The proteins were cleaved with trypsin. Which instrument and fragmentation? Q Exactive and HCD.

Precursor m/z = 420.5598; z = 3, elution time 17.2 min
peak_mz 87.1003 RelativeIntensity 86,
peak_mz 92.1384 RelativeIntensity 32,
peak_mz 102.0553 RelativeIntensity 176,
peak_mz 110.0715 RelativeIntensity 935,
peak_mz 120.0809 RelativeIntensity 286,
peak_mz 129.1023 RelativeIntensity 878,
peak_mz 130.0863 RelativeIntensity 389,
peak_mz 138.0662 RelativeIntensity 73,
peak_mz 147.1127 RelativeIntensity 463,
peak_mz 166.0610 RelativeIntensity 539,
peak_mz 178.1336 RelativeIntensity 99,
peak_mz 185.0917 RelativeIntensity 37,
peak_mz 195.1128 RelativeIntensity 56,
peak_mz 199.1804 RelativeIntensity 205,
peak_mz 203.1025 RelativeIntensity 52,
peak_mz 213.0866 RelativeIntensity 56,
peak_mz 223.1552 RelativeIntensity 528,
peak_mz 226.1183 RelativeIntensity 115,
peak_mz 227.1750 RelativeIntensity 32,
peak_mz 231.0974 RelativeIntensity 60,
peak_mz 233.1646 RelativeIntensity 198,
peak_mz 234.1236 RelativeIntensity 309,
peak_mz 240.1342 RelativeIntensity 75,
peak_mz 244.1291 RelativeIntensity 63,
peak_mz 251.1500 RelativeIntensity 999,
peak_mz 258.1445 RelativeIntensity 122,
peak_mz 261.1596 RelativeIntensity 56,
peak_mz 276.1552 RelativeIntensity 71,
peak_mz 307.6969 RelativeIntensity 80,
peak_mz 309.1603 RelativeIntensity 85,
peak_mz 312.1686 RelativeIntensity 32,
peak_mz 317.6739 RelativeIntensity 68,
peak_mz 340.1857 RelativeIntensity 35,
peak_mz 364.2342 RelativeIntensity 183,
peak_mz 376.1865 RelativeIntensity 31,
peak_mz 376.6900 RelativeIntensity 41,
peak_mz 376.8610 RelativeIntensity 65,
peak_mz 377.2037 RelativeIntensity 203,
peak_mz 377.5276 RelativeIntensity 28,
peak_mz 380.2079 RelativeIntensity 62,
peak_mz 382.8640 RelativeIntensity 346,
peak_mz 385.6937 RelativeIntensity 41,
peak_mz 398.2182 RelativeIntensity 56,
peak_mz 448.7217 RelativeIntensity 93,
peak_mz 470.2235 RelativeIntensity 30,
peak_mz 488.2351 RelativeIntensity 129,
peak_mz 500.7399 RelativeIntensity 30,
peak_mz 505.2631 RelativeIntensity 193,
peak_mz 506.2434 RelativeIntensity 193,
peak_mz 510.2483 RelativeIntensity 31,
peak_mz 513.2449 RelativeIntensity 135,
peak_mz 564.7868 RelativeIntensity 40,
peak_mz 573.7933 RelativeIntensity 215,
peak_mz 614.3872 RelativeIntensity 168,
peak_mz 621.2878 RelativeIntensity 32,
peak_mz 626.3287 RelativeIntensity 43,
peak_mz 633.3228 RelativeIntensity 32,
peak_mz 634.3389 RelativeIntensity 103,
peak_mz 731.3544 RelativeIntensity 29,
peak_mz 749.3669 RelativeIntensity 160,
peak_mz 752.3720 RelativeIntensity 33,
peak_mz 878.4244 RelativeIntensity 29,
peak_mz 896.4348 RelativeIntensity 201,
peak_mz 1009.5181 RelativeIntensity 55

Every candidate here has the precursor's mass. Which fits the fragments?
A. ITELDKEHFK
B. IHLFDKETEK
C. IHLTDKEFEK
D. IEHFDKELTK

Answer: B (IHLFDKETEK). Matching the b and y ions to the spectrum gives 2 for A, 15 for B, 9 for C and 3 for D.

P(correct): 99%
Annotated peaks:
- 102.0553: immonium E
- 110.0715: immonium H
- 120.0809: immonium F
- 129.1023: y1-H2O
- 130.0863: y1-NH3
- 147.1127: y1
- 203.1025: internal ET-CO
- 213.0866: internal ET-H2O
- 223.1552: a2
- 231.0974: internal ET
- 233.1646: internal LF-CO
- 244.1291: internal DK
- 251.1500: b2
- 258.1445: y2-H2O
- 261.1596: internal LF
- 276.1552: y2
- 309.1603: y5-NH3^2
- 317.6739: y5^2
- 364.2342: b3
- 376.1865: internal LFD
- 377.2037: y3
- 382.8640: y9^3
- 398.2182: internal HLF
- 448.7217: y7^2
- 488.2351: y4-H2O
- 505.2631: y8^2
- 506.2434: y4
- 513.2449: internal HLFD
- 564.7868: y9-H2O^2
- 573.7933: y9^2
- 626.3287: b5
- 634.3389: y5
- 731.3544: y6-H2O
- 749.3669: y6
- 878.4244: y7-H2O
- 896.4348: y7
- 1009.5181: y8